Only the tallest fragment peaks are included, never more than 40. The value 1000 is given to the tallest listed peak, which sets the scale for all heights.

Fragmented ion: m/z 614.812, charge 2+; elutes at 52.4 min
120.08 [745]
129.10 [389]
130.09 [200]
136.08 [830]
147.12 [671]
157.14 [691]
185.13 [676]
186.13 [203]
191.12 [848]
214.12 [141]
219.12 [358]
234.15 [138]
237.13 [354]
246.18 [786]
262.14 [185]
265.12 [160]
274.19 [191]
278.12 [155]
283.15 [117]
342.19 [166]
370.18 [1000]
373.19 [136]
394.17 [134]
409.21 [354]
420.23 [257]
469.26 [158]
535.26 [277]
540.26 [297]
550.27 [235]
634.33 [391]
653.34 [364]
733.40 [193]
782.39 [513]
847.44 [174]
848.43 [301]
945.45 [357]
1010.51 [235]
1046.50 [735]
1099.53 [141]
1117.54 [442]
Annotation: 191.12 (a2), 136.08 (Imm-Y), 120.08 (Imm-F), 147.12 (y1), 634.33 (y5), 129.10 (y1-H2O), 219.12 (b2), 535.26 (y4), 420.23 (y3), 1010.51 (y8), 130.09 (y1-NH3), 733.40 (y6), 847.44 (y7), 234.15 (y2)
Rank 1: AFYNVVDWSK
Assignment confidence: 99%
Close rivals: none close
Calculated mass: 1227.5924 Da | Backbone bonds with an ion: 8 of 9 | Measured neutral mass: 1227.609 Da | Order taken from the database: A1-F2

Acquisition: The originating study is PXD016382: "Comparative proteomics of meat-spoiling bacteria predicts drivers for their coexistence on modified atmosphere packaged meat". Sample details: material: bacterial cells; medium: meat simulation medium; time: exponential growth phase. Protein digestion was performed with trypsin. How were the spectra acquired? On Q Exactive HF-X, using HCD.